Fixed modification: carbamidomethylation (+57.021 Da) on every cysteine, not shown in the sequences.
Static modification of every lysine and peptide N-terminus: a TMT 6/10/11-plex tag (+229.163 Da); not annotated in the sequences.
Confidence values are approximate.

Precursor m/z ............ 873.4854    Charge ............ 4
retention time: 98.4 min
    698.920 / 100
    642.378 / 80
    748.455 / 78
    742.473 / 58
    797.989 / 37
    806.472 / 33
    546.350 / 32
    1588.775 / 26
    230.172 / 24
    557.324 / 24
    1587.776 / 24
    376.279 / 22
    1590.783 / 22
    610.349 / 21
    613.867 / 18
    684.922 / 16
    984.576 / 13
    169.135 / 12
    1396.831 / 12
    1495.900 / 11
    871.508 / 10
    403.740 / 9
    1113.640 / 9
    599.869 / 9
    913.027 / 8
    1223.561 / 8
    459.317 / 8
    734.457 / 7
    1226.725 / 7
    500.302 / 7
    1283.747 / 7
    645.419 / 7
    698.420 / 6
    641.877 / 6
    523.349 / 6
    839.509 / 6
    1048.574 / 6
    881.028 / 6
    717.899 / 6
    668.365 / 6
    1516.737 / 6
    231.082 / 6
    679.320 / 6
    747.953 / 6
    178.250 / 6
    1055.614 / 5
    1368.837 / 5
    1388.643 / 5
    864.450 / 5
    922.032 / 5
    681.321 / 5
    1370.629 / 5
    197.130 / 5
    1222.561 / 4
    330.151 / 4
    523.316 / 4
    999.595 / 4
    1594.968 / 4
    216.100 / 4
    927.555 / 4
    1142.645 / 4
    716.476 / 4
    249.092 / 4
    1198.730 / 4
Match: EKGPENIGLVVM(+15.99)TITNNSAGGQPVSM(+15.99)K (confidence 99%)
Mods: oxidation on M12 and oxidation on M26
Calculated mass: 3489.8780 Da
Error: +9.9 ppm
Share of listed intensity explained: 78%
Cleavages seen: 15 of 26
Measured neutral mass: 3489.912 Da
Fragment annotation:
* 698.920 = b(9)++
* 642.378 = b(8)++
* 748.455 = b(10)++
* 742.473 = y(5)-CH4SO
* 797.989 = b(11)++
* 806.472 = y(5)
* 546.350 = y(3)-CH4SO
* 230.172 = tag ion
* 557.324 = b(6)++
* 376.279 = y(1)
* 610.349 = y(3)
* 613.867 = b(7)++
* 984.576 = y(8)-CH4SO
* 169.135 = internal PV-CO
* 1396.831 = b(9)
* 1495.900 = b(10)
* 871.508 = b(12)++
* 403.740 = y(5)++
* 1113.640 = b(6)
* 913.027 = b(13)-H2O++
* 459.317 = y(2)-CH4SO
* 1226.725 = b(7)
* 500.302 = b(5)++
* 1283.747 = b(8)
* 645.419 = y(4)-CH4SO
* 1048.574 = y(8)
* 231.082 = internal M(+15.99)T-H2O
* 1055.614 = y(9)-CH4SO
* 1368.837 = a(9)
* 922.032 = b(13)++
* 197.130 = internal PV
* 523.316 = y(2)
* 999.595 = b(5)
* 1594.968 = b(11)
* 216.100 = internal TN
* 927.555 = y(7)-CH4SO
* 1142.645 = y(10)-CH4SO
* 716.476 = b(2)
* 249.092 = internal M(+15.99)T
* 1198.730 = a(7)

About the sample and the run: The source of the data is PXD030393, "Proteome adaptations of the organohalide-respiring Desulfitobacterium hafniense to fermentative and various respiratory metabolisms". The sample was taken from Desulfitobacterium hafniense DCB-2. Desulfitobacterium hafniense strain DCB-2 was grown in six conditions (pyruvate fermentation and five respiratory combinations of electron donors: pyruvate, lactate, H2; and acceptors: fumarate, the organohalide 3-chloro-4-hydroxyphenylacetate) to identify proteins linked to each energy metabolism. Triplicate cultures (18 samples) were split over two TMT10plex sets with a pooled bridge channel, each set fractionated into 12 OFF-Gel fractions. Experimental condition: strain: DCB-2; material: cells; extract: OFF-Gel peptide fraction; fraction: 07. Enzymatic digestion was performed using trypsin. Run on Orbitrap Fusion Lumos, fragmented with HCD.